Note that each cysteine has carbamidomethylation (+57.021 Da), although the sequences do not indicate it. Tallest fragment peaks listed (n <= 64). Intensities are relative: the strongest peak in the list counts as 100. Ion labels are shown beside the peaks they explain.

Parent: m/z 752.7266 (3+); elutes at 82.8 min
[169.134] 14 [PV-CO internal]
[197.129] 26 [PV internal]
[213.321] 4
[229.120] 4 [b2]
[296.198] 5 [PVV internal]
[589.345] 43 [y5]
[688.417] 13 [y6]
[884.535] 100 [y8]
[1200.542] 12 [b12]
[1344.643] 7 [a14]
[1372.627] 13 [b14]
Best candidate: IDDALRGEDSGATAPVVPAFVR (confidence 0.60); or something else (confidence 0.40)

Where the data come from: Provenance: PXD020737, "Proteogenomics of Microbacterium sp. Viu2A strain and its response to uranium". Origin (species): Microbacterium sp. Sample details: strain: Viu2A. The digesting enzyme was trypsin. The instrument used was Q Exactive HF.